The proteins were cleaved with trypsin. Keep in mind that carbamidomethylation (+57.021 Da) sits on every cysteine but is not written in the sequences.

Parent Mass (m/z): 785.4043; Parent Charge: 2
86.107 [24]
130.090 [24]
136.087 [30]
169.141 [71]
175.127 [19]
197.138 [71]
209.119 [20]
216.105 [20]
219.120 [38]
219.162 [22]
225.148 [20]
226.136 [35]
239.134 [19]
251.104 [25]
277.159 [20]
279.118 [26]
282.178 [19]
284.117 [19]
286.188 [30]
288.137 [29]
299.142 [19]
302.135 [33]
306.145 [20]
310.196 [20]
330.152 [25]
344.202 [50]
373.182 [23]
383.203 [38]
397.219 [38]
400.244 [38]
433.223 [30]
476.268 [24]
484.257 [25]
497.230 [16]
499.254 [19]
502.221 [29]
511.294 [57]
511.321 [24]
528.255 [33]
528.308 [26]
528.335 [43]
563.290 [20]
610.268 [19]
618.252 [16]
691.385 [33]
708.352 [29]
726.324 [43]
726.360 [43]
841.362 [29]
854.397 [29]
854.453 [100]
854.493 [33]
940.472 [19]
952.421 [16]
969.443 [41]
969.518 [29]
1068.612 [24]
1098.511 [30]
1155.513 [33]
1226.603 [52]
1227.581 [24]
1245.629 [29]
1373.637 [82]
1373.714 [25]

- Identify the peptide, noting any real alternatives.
  PVFASVDYYPQRK
Match probability: 0.99

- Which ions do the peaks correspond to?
  y1-NH3 130.090, y2-NH3 286.188, internal-FAS-H2O 288.137, internal-SVD 302.135, internal-FAS 306.145, b3 344.202, b4-H2O 397.219, b5-H2O 484.257, y4-NH3 511.294, y4 528.335, y5 691.385, y6 854.453, y7-NH3 952.421, y7 969.443, y10 1226.603, y11 1373.714

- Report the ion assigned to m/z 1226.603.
  m/z 1226.603 is identified as y10, representing the last 10 residues (ASVDYYPQRK), charge 1+.